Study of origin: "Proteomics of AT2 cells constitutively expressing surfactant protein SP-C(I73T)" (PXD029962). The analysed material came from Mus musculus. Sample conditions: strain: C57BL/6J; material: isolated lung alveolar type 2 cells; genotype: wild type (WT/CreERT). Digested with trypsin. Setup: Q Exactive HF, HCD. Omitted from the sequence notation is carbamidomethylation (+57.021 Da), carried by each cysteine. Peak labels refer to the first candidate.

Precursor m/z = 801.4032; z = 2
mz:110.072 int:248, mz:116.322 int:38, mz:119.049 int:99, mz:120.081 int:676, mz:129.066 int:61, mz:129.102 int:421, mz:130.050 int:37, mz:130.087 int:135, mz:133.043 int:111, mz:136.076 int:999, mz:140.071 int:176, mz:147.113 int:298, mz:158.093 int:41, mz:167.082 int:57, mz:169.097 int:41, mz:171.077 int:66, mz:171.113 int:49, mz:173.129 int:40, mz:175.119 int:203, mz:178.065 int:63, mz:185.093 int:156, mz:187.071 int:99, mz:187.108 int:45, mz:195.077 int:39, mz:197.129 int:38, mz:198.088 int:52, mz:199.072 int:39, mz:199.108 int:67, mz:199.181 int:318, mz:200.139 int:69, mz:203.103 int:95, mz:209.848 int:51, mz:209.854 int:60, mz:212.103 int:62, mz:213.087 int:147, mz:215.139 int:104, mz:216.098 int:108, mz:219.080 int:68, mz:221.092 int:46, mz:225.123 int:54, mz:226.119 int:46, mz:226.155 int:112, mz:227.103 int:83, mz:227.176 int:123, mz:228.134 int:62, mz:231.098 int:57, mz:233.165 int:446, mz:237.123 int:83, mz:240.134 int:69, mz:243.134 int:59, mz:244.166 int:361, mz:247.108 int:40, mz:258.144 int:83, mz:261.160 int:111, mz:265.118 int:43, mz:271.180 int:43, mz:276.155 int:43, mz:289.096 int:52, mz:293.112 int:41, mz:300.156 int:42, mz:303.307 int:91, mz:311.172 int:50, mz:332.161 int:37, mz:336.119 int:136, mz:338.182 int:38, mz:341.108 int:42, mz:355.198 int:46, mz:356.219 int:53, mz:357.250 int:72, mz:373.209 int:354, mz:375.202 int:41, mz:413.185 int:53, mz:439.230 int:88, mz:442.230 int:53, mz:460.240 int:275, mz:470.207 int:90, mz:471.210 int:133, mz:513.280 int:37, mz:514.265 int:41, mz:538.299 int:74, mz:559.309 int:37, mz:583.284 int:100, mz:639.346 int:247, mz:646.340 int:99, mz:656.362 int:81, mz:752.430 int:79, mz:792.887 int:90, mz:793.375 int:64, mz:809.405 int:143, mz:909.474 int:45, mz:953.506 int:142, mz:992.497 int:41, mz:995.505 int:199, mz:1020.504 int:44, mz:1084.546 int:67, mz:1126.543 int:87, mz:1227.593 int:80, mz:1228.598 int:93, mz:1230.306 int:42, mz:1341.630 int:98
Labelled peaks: immonium F (120.081); y1-H2O+ (129.102); y1-NH3+ (130.087); immonium Y (136.076); y1+ (147.113); a2+ (233.165); y2-H2O+ (258.144); b2+ (261.160); y2+ (276.155); y3-H2O+ (355.198); y3+ (373.209); b3+ (375.202); y4-H2O+ (442.230); y4+ (460.240); y5+ (559.309); y6+ (646.340); prec-NH3++ (792.887); y7+ (809.405); y9+ (995.505); y10+ (1126.543); y11+ (1227.593); y11+ 13C (1228.598); y12+ (1341.630)
Match: FLNTMSVYSVSPEK
Match confidence: 0.99
Formula: C72H112N16O23S | Share of listed intensity explained: 44% | Bond coverage: 11 of 13 | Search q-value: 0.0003 | From protein: Lysophosphatidic acid phosphatase type 6 (Acp6, Q8BP40) | Residues: 390-403 | Observed mass: 1600.792 Da
Probable co-eluting peptide: LIEAEDNMNCQMSNITVTYR [z=3] - y1+ (175.119); b2+ (227.176); y2+ (338.182); b3+ (356.219); y3+ (439.230); y4+ (538.299); y5+ (639.346); y6+ (752.430); y8+ (953.506); y9+ (1084.546)